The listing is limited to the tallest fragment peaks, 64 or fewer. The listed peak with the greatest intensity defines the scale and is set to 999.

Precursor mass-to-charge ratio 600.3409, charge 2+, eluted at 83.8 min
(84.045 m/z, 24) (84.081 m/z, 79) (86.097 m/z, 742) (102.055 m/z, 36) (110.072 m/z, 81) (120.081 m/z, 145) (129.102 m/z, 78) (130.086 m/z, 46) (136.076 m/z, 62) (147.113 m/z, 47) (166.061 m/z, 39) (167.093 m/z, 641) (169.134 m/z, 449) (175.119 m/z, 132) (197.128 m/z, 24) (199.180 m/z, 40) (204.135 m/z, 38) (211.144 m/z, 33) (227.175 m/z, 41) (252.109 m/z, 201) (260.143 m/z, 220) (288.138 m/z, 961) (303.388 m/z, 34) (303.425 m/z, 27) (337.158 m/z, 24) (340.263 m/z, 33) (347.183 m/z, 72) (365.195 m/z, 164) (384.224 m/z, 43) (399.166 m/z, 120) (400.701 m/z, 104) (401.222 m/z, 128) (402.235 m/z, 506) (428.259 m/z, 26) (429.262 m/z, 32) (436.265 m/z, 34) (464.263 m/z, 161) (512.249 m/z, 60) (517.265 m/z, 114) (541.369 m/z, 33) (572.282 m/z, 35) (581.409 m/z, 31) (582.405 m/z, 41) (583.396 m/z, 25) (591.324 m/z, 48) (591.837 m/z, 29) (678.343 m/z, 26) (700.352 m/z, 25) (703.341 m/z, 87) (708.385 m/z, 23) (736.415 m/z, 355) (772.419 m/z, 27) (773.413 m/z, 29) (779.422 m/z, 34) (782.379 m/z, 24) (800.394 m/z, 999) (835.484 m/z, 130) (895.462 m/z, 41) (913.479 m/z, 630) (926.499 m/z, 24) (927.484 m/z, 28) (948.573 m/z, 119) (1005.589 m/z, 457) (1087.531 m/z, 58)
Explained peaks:
ion	m/z
y1	175.119
y6	736.415
y7	835.484
y8	948.573
y9	1005.589
b2	252.109
b3	365.195
b4	464.263
b6	708.385
b7	779.422
b8	926.499
b3-H2O	347.183
a1	167.093
a4	436.265
imm. L/I	86.097
imm. H	110.072
imm. F	120.081
Putative IDs:
1. H(cam)GLVPFAFVR (0.85)
2. (cam)-HGLVPFAFVR (0.05)
The peaks do not settle the modification site.
Modifications: carbamidomethylation on H1; Formula: C58H86N16O12; Intensity explained: 38%; Cleavages seen: 8 of 9; Protein: Serine/arginine-rich splicing factor 9 (SRSF9, Q13242); Location: 49-58; Organism: Homo sapiens; Observed mass: 1198.667 Da; Residues whose order the peaks leave open: P5-F6

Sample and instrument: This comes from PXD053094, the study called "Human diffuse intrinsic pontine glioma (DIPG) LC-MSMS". organism=Homo sapiens. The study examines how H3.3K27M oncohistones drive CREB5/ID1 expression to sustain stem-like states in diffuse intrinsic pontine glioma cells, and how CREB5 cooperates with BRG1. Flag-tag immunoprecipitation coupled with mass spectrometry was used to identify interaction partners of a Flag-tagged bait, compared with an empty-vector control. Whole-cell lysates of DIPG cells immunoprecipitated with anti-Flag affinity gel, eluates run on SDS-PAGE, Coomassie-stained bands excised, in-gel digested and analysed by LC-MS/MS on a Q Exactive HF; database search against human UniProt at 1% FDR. The sample: material: anti-Flag immunoprecipitate from whole-cell lysate; extract: Flag affinity pull-down, SDS-PAGE gel bands. The protease used was trypsin. The mass spectrometer used was Q Exactive HF, with HCD as the fragmentation method.